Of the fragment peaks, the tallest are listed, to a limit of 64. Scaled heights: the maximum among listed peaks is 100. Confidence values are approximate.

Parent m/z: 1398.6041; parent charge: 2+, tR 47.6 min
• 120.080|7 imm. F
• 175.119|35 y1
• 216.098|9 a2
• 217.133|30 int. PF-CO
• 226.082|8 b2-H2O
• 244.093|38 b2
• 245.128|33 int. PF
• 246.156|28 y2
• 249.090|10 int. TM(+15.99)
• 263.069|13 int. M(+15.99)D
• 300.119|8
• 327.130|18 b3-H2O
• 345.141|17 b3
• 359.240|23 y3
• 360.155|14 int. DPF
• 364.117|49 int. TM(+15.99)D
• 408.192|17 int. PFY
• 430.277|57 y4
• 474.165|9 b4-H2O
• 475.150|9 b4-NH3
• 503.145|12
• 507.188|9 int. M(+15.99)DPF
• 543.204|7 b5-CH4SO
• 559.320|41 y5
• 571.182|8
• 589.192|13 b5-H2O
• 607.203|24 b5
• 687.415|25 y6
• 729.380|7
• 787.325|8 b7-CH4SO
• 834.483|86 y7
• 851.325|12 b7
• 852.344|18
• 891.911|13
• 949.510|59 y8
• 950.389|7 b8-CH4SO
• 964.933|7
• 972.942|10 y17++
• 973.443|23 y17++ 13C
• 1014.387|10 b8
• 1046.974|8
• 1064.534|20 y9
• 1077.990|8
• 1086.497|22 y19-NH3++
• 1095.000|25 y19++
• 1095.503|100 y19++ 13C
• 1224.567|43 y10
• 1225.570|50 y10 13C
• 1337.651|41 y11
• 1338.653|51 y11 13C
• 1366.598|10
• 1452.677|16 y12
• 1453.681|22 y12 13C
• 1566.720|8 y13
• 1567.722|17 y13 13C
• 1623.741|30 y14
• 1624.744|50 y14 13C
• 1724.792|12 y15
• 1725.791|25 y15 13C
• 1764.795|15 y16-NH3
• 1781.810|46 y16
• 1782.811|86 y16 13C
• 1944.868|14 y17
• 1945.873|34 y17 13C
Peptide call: NETM(+15.99)DPFYGTGNDIC(+57.02)DDFKEALAR at M+1
Assignment confidence: highly likely
Modifications: oxidation on M4 and carbamidomethylation on C15
Residues whose order the peaks leave open: N1-E2, M4-D5, P6-F7

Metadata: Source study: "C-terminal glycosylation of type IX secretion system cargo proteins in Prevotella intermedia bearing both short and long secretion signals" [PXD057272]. The sample was obtained from Prevotella intermedia ATCC 25611 = DSM 20706. Digestion enzyme: trypsin. The mass spectrometer used for acquisition was Orbitrap Fusion Lumos.